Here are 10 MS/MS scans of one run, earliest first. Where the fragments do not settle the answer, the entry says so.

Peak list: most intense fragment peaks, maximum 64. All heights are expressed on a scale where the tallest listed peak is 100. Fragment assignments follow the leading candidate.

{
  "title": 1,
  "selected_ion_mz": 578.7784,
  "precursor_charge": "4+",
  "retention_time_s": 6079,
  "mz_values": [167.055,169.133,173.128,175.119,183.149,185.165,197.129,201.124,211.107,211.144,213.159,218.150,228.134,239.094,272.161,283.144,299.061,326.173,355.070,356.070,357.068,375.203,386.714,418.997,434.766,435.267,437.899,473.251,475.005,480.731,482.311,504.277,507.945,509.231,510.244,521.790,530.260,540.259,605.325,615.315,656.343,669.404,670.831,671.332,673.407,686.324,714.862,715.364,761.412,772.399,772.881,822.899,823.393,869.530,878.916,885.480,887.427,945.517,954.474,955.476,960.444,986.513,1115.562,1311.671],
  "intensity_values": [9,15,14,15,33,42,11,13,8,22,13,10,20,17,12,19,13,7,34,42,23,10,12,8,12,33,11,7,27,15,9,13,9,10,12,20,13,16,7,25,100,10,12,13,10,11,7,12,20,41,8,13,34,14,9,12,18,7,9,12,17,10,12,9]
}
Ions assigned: 175.119 y1 | 211.107 b2-NH3 | 228.134 b2 | 375.203 b3 | 480.731 y7 2+ | 530.260 y8 2+ | 615.315 y10 2+ | 670.831 y11-NH3 2+ | 671.332 y11-NH3 2+ isotope | 686.324 y5 | 714.862 y12 2+ | 715.364 y12 2+ isotope | 822.899 y14 2+ | 823.393 y6 | 878.916 y15-NH3 2+ | 887.427 y15 2+ | 960.444 y7
Best match: VQFYETDAQGIVHHSNYFR selected as M+1, 0.99
Elemental formula: C105H147N29O31 | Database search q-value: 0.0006 | Taxon: Aquifex aeolicus

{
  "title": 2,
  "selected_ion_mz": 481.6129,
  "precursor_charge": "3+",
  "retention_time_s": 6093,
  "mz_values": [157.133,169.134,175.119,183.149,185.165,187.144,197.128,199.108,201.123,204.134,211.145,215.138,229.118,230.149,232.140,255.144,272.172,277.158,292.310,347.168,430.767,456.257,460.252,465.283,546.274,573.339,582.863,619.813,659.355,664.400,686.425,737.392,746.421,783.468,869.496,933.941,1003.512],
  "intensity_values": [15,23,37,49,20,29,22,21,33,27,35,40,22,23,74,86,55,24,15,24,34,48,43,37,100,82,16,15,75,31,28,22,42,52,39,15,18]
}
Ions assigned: 175.119 y1 | 183.149 int. LP-CO | 201.123 int. ID-CO | 211.145 int. LP | 229.118 int. ID | 232.140 y2 | 347.168 y3 | 460.252 y4 | 546.274 b4 | 573.339 y5 | 659.355 b5 | 686.425 y6 | 783.468 y7 | 869.496 b7
Best match: RLM(+15.99)ELPIIIDGR selected as M+1, 0.99
Elemental formula: C63H112N18O18S | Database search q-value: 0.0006 | Taxon: Aquifex aeolicus

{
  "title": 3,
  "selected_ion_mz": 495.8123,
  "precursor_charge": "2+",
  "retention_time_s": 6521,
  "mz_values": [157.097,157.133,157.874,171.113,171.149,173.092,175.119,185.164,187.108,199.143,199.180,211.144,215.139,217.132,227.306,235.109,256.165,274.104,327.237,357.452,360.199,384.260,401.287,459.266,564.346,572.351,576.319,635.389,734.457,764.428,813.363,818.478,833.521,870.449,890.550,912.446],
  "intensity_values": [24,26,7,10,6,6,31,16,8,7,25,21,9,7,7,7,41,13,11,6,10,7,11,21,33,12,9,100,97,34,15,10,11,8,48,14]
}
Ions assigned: 157.097 b2 | 171.113 int. VA | 171.149 int. VV-CO | 175.119 y1 | 199.143 int. VV | 235.109 int. AY | 256.165 b3 | 384.260 y3-NH3 | 401.287 y3 | 564.346 y4 | 635.389 y5 | 734.457 y6 | 833.521 y7 | 890.550 y8
Best match: VGVVAYILR selected as M+1, 0.99
Elemental formula: C47H80N12O11 | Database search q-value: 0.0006 | Taxon: Aquifex aeolicus

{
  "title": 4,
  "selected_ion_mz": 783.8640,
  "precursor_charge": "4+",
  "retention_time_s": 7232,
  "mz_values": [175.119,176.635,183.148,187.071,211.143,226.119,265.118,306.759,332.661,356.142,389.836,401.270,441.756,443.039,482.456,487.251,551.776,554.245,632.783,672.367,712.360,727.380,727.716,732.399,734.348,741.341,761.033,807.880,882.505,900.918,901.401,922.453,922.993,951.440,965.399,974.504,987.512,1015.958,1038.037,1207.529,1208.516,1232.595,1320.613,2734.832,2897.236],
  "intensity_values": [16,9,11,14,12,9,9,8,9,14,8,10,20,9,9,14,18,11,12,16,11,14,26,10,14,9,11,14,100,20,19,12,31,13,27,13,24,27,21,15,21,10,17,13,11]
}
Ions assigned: 175.119 y1 | 487.251 b8 2+ | 551.776 b9 2+ | 554.245 int. PEEPT | 734.348 y11 2+ | 807.880 y12 2+ | 900.918 y14 2+ | 951.440 y15 2+ | 965.399 y7 | 1015.958 y16 2+ | 1207.529 y9 | 1320.613 y10
Best match: KKPEEPTYEETGEFFIEIE(+14.02)DEDC(+57.02)KR, 0.10 or KKPEEPTYEETGEFFIEIEDE(+14.02)DC(+57.02)KR, 0.10 or KKPEEPTYEETGEFFIEIED(+14.02)EDC(+57.02)KR, 0.10 or KKPEEPTYEETGEFFIEIEDED(+14.02)C(+57.02)KR, 0.10 or other, 0.60
Positional isomers that this scan does not fully resolve.

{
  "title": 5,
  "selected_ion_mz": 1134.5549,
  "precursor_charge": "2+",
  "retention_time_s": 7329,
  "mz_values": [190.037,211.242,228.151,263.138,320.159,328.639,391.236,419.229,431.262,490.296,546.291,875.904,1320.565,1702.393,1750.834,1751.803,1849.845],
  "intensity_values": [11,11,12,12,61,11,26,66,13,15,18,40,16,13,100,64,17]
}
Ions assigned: 263.138 int. VY | 320.159 b3 | 391.236 a4 | 419.229 b4 | 431.262 y4 | 546.291 y5 | 875.904 y16 2+ | 1750.834 y16 | 1849.845 y17
Best match: GVYVVPC(+57.02)STNTLSC(+57.02)IAN(+0.98)GINK, 0.90
Elemental formula: C96H158N26O33S2 | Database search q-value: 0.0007 | Taxon: Aquifex aeolicus

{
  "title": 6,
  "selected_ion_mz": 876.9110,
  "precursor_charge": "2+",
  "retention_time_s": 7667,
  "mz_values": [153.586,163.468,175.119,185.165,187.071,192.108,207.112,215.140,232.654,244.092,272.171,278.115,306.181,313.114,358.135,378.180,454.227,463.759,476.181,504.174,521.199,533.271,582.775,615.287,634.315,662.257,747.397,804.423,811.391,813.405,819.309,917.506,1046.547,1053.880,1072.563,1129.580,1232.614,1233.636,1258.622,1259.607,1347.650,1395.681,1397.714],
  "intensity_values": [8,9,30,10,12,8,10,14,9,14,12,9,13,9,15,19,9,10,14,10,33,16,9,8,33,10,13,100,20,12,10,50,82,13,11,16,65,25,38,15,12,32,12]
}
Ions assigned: 175.119 y1 | 187.071 b2 | 215.140 int. LT | 244.092 b3 | 278.115 int. NY | 358.135 b4 | 504.174 b5-NH3 | 521.199 b5 | 533.271 y4 | 634.315 y5 | 747.397 y6 | 804.423 y7 | 917.506 y8 | 1046.547 y9 | 1232.614 y10 | 1395.681 y11
Best match: N(+0.98)AGNYWEIGLTETQR, 0.98
Elemental formula: C76H113N21O27 | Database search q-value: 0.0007 | Taxon: Aquifex aeolicus

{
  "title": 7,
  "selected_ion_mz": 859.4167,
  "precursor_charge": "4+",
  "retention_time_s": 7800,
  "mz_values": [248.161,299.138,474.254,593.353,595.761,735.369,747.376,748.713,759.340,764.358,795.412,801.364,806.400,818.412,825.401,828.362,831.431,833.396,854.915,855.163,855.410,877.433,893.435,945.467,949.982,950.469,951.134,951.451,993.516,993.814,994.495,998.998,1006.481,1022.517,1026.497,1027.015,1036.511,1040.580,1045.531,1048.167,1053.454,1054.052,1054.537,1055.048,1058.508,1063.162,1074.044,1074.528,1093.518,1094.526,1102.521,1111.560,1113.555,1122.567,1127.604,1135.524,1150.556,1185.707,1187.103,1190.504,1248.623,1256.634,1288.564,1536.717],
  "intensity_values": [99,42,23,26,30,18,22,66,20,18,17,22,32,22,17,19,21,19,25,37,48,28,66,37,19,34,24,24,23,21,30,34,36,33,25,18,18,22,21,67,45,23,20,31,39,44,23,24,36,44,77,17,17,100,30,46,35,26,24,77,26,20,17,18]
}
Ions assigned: 248.161 y2 | 595.761 b9 2+ | 735.369 y6 | 748.713 y22 3+ | 801.364 b14 2+ | 806.400 y7 | 854.915 prec-NH3 4+ | 855.163 prec-NH3 4+ isotope | 855.410 prec-NH3 4+ 2nd isotope | 877.433 y8 | 893.435 b16 2+ | 945.467 y18 2+ | 949.982 b17 2+ | 993.516 y19-NH3 2+ | 993.814 y28 3+ | 1006.481 y9 | 1036.511 y20-H2O 2+ | 1045.531 y20 2+ | 1048.167 y29 3+ | 1053.454 b8 | 1074.044 y21 2+ | 1093.518 b20 2+ | 1102.521 y30 3+ | 1113.555 y22-H2O 2+ | 1122.567 y22 2+ | 1135.524 y10 | 1190.504 b9 | 1248.623 y11
Best match: KYYEENPEHPGSLGIAISEAIEEAASREDTK selected as M+1, 0.99
Elemental formula: C148H229N39O55 | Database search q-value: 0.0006 | Taxon: Aquifex aeolicus

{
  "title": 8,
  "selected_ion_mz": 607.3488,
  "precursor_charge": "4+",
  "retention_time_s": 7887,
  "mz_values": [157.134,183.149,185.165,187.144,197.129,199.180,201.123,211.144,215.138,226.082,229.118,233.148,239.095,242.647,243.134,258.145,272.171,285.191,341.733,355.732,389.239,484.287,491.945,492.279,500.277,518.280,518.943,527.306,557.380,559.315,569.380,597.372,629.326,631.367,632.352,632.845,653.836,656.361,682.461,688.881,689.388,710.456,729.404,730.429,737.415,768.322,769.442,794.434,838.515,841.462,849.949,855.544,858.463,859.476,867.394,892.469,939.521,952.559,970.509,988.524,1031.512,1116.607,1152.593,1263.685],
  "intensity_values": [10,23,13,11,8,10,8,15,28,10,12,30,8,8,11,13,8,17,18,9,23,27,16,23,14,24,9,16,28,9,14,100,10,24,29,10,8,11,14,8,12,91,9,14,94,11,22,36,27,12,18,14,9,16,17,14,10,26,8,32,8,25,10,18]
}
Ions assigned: 183.149 int. PL-CO | 185.165 a2 | 201.123 int. DI-CO | 211.144 int. PL | 215.138 int. LE-CO | 229.118 int. DI | 242.647 b4 2+ | 243.134 int. LE | 258.145 y2-H2O | 355.732 b6 2+ | 389.239 y3 | 484.287 b4 | 491.945 y12 3+ | 492.279 y12 3+ isotope | 500.277 y4-H2O | 518.280 y4 | 569.380 a5 | 597.372 b5 | 631.367 y5 | 632.352 y10 2+ | 682.461 a6 | 688.881 y11 2+ | 689.388 y11 2+ isotope | 710.456 b6 | 730.429 y6 | 737.415 y12 2+ | 794.434 y13 2+ | 838.515 b7 | 841.462 y7-H2O | 849.949 y14-NH3 2+ | 858.463 y14 2+ | 859.476 y7 | 952.559 b8 | 970.509 y8-H2O | 988.524 y8 | 1116.607 y9 | 1263.685 y10
Best match: VIRDIIQNPLFKEEVLELEK selected as M+1, 0.99
Elemental formula: C111H185N27O33 | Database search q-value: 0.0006 | Taxon: Aquifex aeolicus

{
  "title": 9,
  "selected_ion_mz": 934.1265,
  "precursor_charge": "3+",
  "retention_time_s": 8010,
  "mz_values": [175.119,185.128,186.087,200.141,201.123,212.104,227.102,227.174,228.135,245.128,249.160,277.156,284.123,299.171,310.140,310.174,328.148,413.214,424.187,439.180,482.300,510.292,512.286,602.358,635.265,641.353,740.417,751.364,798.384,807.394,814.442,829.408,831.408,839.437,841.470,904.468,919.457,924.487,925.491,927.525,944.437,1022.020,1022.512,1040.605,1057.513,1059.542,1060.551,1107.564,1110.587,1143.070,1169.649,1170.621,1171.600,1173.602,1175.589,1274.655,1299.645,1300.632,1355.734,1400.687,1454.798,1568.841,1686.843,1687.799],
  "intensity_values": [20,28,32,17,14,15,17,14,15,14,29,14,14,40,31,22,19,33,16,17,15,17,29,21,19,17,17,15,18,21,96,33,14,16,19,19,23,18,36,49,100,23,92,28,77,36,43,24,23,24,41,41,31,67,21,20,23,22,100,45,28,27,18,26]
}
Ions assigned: 249.160 a2 | 277.156 b2 | 310.140 int. PET-H2O | 310.174 y2 | 328.148 int. PET | 751.364 b13 2+ | 829.408 y6 | 904.468 b7 | 944.437 y7 | 1057.513 y8 | 1060.551 b9 | 1170.621 y9 | 1299.645 y10 | 1400.687 b12
Best match: LYN(+0.98)VIHYGVNPETELIDYDQLYK, 0.65 or other, 0.35

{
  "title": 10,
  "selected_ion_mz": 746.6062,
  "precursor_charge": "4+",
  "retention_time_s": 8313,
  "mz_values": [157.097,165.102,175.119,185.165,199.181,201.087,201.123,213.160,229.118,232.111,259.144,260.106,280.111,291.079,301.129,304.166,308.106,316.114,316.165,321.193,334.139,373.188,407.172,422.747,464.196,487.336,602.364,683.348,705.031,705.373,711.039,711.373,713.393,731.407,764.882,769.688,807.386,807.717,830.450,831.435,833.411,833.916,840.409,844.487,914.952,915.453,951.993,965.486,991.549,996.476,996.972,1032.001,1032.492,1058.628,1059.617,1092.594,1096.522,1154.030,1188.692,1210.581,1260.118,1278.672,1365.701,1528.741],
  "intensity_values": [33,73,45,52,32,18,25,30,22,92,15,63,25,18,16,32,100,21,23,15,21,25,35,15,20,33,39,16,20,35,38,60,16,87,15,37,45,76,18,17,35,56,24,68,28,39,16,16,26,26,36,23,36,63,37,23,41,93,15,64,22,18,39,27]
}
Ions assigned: 157.097 b2 | 175.119 y1 | 185.165 int. VI-CO | 201.087 int. EA | 201.123 int. ID-CO | 213.160 int. VI | 229.118 int. ID | 232.111 int. C(+57.02)V-CO | 260.106 int. C(+57.02)V | 280.111 int. FC(+57.02)-CO | 301.129 int. YH | 304.166 b3 | 308.106 int. FC(+57.02) | 316.114 int. DEA | 373.188 int. C(+57.02)VI | 407.172 int. VFC(+57.02) | 422.747 y7 2+ | 464.196 b4 | 487.336 y4 | 602.364 y5 | 683.348 y12 2+ | 713.393 y6-H2O | 731.407 y6 | 764.882 y13 2+ | 769.688 y19 3+ | 807.386 y20 3+ | 807.717 y20 3+ isotope | 833.411 y14 2+ | 833.916 y14 2+ isotope | 840.409 y21 3+ | 844.487 y7 | 914.952 y15 2+ | 915.453 y15 2+ isotope | 991.549 y8 | 996.476 y16 2+ | 996.972 y16 2+ isotope | 1032.001 y17 2+ | 1092.594 y9 | 1096.522 y18 2+ | 1154.030 y19 2+ | 1210.581 y20 2+ | 1260.118 y21 2+ | 1278.672 y11 | 1365.701 y12 | 1528.741 y13
Best match: GVFC(+57.02)VIDEAYYHYSGETFLEDALKR selected as M+1, 0.99
Elemental formula: C136H196N32O42S | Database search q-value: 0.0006 | Taxon: Aquifex aeolicus

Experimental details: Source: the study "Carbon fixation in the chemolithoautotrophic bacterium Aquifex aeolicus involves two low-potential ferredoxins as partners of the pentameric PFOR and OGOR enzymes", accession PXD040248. Species of origin: Aquifex aeolicus. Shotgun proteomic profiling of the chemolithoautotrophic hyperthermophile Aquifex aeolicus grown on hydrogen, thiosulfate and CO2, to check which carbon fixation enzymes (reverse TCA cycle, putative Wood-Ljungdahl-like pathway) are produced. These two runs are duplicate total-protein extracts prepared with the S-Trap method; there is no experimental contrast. Conditions of this sample: strain: VF5; material: cells; medium: SME mineral medium with H2/CO2 and thiosulfate; time: late exponential phase; extract: soluble fraction. Protease for the digest: trypsin. The peptide ions were fragmented by HCD; the mass spectrometer was Q Exactive.